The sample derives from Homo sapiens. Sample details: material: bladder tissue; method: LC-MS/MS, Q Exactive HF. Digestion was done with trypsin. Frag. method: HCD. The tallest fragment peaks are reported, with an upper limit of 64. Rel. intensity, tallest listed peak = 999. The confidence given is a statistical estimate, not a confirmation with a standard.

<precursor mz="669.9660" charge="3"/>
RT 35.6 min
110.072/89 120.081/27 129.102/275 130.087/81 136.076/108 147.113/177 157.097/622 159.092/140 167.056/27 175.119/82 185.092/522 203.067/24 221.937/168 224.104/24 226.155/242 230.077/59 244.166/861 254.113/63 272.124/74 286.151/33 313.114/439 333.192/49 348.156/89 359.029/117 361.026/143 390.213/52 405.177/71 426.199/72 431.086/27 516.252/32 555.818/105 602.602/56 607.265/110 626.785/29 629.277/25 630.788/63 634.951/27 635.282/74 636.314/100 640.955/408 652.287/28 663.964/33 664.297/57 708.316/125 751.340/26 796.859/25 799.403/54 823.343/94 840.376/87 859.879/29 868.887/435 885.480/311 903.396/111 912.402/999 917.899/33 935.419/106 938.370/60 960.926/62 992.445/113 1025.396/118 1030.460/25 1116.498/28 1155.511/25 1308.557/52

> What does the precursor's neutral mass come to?
Computed: 2006.876 Da. Method: (m/z − 1.00728) × 3.

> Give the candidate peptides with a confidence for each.
SPSGSQRPSVSDDTGC(cam)GWK (firm)

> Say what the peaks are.
- 147.113: y1 +K
- 333.192: y2 +W
- 390.213: y3 +G
- 607.265: y5 +GC(cam)
- 708.316: y6 +T
- 823.343: y7 +D
- 938.370: y8 +D
- 1025.396: y9 +S
- 1308.557: y12 +PSV
- 796.859: y14^2+ +QR
- 840.376: y15^2+ +S
- 868.887: y16^2+ +G
- 912.402: y17^2+ +S
- 960.926: y18^2+ +P
- 640.955: y18^3+
- 185.092: b2 +SP
- 272.124: b3 +S
- 129.102: y1-H2O
- 130.087: y1-NH3
- 859.879: y16-H2O^2+
- 903.396: y17-H2O^2+
- 254.113: b3-H2O
- 157.097: a2
- 663.964: p-H2O^3+
- 664.297: p-NH3^3+
- 203.067: internal SD
- 159.092: imm(W)